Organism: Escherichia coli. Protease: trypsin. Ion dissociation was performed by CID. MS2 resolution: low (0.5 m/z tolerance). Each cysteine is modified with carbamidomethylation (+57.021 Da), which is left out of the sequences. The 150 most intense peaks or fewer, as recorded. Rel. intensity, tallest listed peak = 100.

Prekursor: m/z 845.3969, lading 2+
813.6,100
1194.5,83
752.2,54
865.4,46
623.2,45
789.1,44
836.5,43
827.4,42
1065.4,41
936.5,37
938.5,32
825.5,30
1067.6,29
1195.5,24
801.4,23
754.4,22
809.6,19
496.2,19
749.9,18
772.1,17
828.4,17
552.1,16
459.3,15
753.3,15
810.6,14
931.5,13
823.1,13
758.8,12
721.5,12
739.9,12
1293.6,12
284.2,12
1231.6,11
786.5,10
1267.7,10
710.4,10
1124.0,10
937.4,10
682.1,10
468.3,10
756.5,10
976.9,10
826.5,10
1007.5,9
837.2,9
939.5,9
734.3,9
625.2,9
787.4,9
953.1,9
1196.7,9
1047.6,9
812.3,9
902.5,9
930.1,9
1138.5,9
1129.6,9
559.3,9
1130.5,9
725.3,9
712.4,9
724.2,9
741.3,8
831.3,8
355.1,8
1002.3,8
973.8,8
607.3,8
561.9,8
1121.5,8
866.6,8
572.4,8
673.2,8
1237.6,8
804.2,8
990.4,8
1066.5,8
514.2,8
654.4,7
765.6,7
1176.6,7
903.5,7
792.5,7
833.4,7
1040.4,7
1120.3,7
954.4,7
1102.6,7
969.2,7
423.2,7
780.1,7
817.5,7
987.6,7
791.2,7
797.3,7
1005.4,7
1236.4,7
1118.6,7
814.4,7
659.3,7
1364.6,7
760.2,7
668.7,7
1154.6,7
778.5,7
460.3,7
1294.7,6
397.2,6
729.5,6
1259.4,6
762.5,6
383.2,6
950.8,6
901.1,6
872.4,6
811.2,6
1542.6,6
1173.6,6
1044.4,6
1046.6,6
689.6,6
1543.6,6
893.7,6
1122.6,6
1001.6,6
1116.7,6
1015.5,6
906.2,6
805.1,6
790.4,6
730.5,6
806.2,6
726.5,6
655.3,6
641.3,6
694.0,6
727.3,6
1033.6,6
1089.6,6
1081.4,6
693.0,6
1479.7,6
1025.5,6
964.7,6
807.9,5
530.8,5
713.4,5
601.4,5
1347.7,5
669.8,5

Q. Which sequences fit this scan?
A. {"LPDAVEEAIEAEM[Oxidation]EK": "almost certain"}

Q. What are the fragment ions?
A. b4 = 397.2 | y3 = 423.2 | a5 = 468.3 | b5 = 496.2 | y4 = 552.1 | b6-18 = 607.3 | y5 = 623.2 | b6 = 625.2 | y6-18 = 734.3 | y6 = 752.2 | y6 iso1 = 753.3 | b7 = 754.4 | y14^2 = 789.1 | b8 = 825.5 | b8 iso1 = 826.5 | precursor-18^2 = 836.5 | y7 = 865.4 | y7 iso1 = 866.6 | y8 = 936.5 | y8 iso1 = 937.4 | b9 = 938.5 | b9 iso1 = 939.5 | y9-18 = 1047.6 | y9 = 1065.4 | y9 iso1 = 1066.5 | b10 = 1067.6 | b11 = 1138.5 | y10-18 = 1176.6 | y10 = 1194.5 | y10 iso1 = 1195.5 | b12 = 1267.7 | y11 = 1293.6 | y11 iso1 = 1294.7 | y12-17 = 1347.7 | y12 = 1364.6 | y13 = 1479.7

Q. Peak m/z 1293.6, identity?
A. m/z 1293.6 is y11: the last 11 residues (VEEAIEAEMEK), charge 1+.